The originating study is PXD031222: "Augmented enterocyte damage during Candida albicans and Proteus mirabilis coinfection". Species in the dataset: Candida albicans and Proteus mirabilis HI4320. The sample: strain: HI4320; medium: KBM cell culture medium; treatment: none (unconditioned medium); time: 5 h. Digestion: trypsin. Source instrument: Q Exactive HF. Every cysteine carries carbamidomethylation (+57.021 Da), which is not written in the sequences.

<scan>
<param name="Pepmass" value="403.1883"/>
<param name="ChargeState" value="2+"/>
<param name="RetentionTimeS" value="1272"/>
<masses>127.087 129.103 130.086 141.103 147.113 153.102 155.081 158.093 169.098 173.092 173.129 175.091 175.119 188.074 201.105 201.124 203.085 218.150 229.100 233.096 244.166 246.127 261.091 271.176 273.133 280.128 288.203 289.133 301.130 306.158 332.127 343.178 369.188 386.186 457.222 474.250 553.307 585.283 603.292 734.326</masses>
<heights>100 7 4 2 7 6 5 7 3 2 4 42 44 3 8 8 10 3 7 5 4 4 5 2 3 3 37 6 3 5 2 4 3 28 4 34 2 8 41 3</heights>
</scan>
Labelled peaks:
175.119	y1
306.158	y2
474.250	y4
603.292	y5
734.326	y6
203.085	b2
332.127	b3
158.093	y1-NH3
289.133	y2-NH3
386.186	y3-NH3
457.222	y4-NH3
585.283	y5-H2O
175.091	a2
141.103	int AP-CO
169.098	int AP
201.105	int PM-CO
229.100	int PM
233.096	int ME-CO
261.091	int ME
Top candidate: AMEAPMR [very strong]
PTMs: none
Elemental formula: C32H56N10O10S2
Calculated mass: 804.3622 Da
Error: -0.2 ppm
Explained intensity: 55%
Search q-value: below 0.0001
Protein: Chaperonin GroEL (groEL, B4EXE2)
Location: 446-452
Species: Proteus mirabilis
Measured neutral mass: 804.362 Da